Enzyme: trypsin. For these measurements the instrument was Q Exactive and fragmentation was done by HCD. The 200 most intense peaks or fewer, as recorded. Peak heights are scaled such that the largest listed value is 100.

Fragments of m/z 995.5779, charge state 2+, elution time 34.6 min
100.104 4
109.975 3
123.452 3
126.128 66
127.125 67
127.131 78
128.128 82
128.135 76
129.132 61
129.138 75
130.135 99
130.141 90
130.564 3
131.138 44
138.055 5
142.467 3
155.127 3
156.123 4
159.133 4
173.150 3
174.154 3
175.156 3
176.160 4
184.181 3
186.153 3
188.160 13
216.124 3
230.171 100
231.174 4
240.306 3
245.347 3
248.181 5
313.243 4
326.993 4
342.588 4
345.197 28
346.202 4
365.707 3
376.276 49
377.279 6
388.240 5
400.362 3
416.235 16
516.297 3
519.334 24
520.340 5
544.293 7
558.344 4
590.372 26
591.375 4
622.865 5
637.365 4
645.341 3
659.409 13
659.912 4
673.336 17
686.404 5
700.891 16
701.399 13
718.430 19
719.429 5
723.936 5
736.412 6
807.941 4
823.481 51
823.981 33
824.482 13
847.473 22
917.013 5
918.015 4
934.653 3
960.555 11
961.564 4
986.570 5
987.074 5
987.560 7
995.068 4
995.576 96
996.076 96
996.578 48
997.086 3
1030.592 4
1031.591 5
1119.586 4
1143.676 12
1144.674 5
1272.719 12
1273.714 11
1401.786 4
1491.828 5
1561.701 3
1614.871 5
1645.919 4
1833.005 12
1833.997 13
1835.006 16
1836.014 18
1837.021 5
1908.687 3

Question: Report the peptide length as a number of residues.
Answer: The peptide has 11 residues.

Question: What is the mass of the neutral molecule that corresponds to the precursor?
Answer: With 1.00728 as the proton mass, (m/z − 1.00728) × 2 = 1989.141 Da.

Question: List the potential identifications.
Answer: (+229.16)-DAQEK(+229.16)LEQAE(+14.02)K(+229.16)
Confidence in the match: probable

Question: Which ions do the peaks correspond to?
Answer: {"126.13": "tag reporter", "127.13": "tag reporter", "127.13": "tag reporter", "128.13": "tag reporter", "128.14": "tag reporter", "129.13": "tag reporter", "129.14": "tag reporter", "130.14": "tag reporter", "130.14": "tag reporter", "131.14": "tag reporter", "230.17": "whole tag", "231.17": "whole tag M+1", "345.20": "b1", "346.20": "b1 M+1", "376.28": "y1", "377.28": "y1 M+1", "388.24": "a2", "416.24": "b2", "516.30": "a3", "519.33": "y2", "520.34": "y2 M+1", "544.29": "b3", "590.37": "y3", "591.38": "y3 M+1", "645.34": "a4", "659.41": "y7++", "659.91": "y7++ M+1", "673.34": "b4", "686.40": "internal AQEK(+229.16)", "700.89": "b8++", "701.40": "b8++ M+1", "718.43": "y4", "719.43": "y4 M+1", "723.94": "y8++", "736.41": "b9++", "807.94": "b10++", "823.48": "y10++", "823.98": "y10++ M+1", "824.48": "y10++ M+2", "847.47": "y5", "960.56": "y6", "961.56": "y6 M+1", "986.57": "precursor-H2O++", "987.07": "precursor-H2O++ M+1", "995.58": "precursor++", "996.08": "precursor++ M+1", "996.58": "precursor++ M+2", "997.09": "precursor++ M+3", "1030.59": "b5", "1031.59": "b5 M+1", "1143.68": "b6", "1144.67": "b6 M+1", "1272.72": "b7", "1273.71": "b7 M+1", "1614.87": "b10"}

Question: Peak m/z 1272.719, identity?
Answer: It is b7 at m/z 1272.719: the first 7 residues (DAQEKLE), charge 1+.

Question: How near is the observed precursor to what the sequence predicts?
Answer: The mass error is +3.1 ppm, as the calculated m/z is 995.5748.

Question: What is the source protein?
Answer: Tropomyosin beta chain (Tpm2, P58774), residues 66 to 76.